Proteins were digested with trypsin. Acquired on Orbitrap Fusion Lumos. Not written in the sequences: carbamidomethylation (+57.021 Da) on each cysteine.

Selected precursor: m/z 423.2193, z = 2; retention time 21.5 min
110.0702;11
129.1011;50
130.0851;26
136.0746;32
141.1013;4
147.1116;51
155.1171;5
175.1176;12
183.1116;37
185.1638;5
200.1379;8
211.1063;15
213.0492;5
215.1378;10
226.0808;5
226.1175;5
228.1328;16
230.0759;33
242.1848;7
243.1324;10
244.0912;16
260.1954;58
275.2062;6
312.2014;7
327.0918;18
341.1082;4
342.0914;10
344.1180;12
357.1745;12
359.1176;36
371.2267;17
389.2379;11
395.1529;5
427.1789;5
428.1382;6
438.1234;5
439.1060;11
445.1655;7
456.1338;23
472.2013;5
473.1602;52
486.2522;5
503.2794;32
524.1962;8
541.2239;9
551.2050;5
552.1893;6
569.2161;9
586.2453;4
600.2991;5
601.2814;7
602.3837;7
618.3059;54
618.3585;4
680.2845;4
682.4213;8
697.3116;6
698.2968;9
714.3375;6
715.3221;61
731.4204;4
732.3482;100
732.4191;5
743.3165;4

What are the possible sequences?
LNDNELK
Confidence: very high

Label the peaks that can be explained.
129.1011 is y1-H2O | 130.0851 is y1-NH3 | 147.1116 is y1 | 200.1379 is a2 | 211.1063 is b2-NH3 | 215.1378 is EL-CO internal | 226.0808 is NE-H2O internal | 228.1328 is b2 | 230.0759 is ND internal | 242.1848 is y2-H2O | 243.1324 is EL internal | 244.0912 is NE internal | 260.1954 is y2 | 341.1082 is DNE-H2O internal | 344.1180 is NDN internal | 357.1745 is NEL internal | 359.1176 is DNE internal | 371.2267 is y3-H2O | 389.2379 is y3 | 472.2013 is DNEL internal | 473.1602 is NDNE internal | 486.2522 is y4-NH3 | 503.2794 is y4 | 569.2161 is b5-NH3 | 586.2453 is b5 | 600.2991 is y5-H2O | 601.2814 is y5-NH3 | 618.3059 is y5 | 714.3375 is y6-H2O | 715.3221 is y6-NH3 | 732.3482 is y6

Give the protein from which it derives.
Hypothetical lipoprotein (Fjoh_0607, A5FMC1), residues 176 to 182.

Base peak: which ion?
The ion observed at m/z 732.3482 is y6. It represents the last 6 residues (NDNELK), charge 1+.

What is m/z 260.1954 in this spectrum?
m/z 260.1954 corresponds to y2, i.e. the last 2 residues (LK), charge 1+.

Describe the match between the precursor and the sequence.
Taking 423.2218 as the calculated m/z, the error equals -5.9 ppm.